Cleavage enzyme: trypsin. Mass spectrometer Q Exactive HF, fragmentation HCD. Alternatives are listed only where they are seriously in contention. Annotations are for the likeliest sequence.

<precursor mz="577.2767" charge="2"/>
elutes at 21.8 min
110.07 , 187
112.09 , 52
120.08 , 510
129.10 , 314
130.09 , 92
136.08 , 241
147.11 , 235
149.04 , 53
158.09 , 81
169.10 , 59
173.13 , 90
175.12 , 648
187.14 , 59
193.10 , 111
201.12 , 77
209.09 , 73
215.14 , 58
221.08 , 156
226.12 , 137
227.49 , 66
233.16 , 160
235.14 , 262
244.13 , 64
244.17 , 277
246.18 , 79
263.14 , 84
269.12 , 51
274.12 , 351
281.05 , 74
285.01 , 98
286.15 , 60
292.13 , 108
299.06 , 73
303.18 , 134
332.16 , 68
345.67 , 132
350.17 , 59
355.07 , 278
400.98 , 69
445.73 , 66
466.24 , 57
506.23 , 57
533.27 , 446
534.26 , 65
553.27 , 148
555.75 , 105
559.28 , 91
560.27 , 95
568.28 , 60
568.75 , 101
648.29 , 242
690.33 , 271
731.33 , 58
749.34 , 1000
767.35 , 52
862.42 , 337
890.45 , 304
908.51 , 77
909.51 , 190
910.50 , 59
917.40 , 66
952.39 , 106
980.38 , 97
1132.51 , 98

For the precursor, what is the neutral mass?
Neutral mass: 1152.539 Da; formula: (m/z − 1.00728) × 2.

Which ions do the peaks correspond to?
112.09 -> immonium R-NH3, 120.08 -> immonium F, 158.09 -> y1-NH3, 175.12 -> y1, 187.14 -> int IT-CO, 215.14 -> int IT, 274.12 -> b3-H2O, 286.15 -> y2-NH3, 292.13 -> b3, 303.18 -> y2, 533.27 -> y4, 648.29 -> y5, 731.33 -> y6-H2O, 749.34 -> y6, 862.42 -> y7

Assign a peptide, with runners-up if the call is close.
GSFITDTEQR 99%

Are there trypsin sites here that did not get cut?
Zero missed sites.

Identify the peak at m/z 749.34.
The peak at m/z 749.34 comes from y6, that is, the last 6 residues (TDTEQR), charge 1+.